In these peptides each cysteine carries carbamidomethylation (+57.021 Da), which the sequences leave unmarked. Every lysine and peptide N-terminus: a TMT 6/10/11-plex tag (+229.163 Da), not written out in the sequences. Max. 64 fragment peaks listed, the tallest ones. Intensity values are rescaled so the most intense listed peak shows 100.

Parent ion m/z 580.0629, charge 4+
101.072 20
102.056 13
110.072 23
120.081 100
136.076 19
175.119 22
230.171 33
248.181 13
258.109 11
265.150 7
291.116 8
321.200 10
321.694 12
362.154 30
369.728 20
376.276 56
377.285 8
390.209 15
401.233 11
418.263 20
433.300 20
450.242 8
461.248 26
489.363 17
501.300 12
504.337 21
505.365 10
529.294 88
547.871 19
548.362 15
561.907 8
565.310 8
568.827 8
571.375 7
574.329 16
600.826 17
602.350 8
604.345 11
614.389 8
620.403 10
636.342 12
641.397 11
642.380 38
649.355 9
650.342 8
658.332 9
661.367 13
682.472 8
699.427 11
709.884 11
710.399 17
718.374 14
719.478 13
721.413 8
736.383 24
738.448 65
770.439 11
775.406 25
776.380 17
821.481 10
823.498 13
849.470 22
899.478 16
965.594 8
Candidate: GNQLQEFAAMLM[+15.9949]PHQK
Confidence: 0.55
Runners-up: GNQLQEFAAM[+15.9949]LMPHQK 0.45
Localization is not certain.
Organism: Rattus norvegicus
Peak assignments for the first candidate:
mz,ion
376.276,y(1)
504.337,y(2)
641.397,y(3)
321.200,y(3) 2+
738.448,y(4)
369.728,y(4) 2+
565.310,y(7) 2+
600.826,y(8) 2+
636.342,y(9) 2+
709.884,y(10) 2+
401.233,b(2)
529.294,b(3)
642.380,b(4)
770.439,b(5)
899.478,b(6)
721.413,y(4)-NH3
821.481,y(5)-CH4SO
568.827,y(8)-CH4SO 2+
604.345,y(9)-CH4SO 2+
501.300,a(3)
258.109,internal QE
101.072,imm(Q)
102.056,imm(E)
110.072,imm(H)
120.081,imm(F)
230.171,whole tag

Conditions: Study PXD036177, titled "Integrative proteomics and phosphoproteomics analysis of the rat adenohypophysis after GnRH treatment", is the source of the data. Sample from Rattus norvegicus. Recorded for this sample: material: adenohypophysis; multiplexed conditions: negative control and GnRH (gonadorelin) treated. Proteins were subjected to digestion with trypsin. Fragmentation was carried out by HCD, with Q Exactive HF as the instrument.